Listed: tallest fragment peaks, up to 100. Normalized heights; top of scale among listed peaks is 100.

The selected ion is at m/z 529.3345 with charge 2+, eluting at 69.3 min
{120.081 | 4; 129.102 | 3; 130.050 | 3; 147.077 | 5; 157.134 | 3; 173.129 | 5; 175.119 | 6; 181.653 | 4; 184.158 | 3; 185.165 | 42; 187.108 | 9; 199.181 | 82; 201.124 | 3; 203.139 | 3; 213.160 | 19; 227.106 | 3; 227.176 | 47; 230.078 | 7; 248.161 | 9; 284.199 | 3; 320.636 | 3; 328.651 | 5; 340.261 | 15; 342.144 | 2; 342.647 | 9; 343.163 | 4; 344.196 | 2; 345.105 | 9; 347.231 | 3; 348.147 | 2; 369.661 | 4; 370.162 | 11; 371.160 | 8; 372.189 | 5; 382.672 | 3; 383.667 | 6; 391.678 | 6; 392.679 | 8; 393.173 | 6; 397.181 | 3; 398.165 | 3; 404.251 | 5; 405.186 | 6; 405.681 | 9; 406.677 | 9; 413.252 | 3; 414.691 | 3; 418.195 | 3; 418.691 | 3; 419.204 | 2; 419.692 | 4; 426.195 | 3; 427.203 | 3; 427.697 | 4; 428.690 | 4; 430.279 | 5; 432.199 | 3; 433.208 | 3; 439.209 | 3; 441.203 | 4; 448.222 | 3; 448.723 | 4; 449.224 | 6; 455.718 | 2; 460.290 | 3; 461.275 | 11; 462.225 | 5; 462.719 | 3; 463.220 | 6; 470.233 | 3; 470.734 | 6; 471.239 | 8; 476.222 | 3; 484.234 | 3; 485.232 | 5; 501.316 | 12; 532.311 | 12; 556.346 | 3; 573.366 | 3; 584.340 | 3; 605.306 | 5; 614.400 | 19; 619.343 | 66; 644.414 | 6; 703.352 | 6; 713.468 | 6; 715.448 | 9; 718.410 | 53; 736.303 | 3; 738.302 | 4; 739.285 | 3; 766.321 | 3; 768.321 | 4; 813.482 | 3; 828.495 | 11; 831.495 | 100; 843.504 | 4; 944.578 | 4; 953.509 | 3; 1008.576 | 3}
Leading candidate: LILVSAGGVTK
Match probability: 99%
PTMs: none
Formula: C48H88N12O14
Calculated mass: 1056.6543 Da
Precursor error: +0.1 ppm
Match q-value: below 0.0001
Source protein: Uncharacterized protein Rv2715 (Rv2715, P9WNH3)
Position in protein: 131-141
Organism: Mycobacterium tuberculosis
Measured neutral mass: 1056.654 Da
Residues the ladder does not order: T10-K11
Ion assignments:
- 248.161: y2
- 347.231: y3
- 404.251: y4
- 461.275: y5
- 532.311: y6
- 619.343: y7
- 718.410: y8
- 831.495: y9
- 944.578: y10
- 227.176: b2
- 340.261: b3
- 129.102: y1-H2O
- 813.482: y9-H2O
- 199.181: a2
- 173.129: internal VT-CO
- 185.165: internal LV-CO
- 187.108: internal VS
- 201.124: internal VT
- 213.160: internal LV
Probably co-isolated: NDDVLAGVVR (2+, m/z 529.29): y1 175.119, b2 230.078, b3 345.105, y4 430.279, y5 501.316, y6 614.400, y7 713.468, y8 828.495

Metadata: Source organism: Mycobacterium tuberculosis H37Rv. Proteolysis was carried out with trypsin. The data come from Orbitrap Eclipse.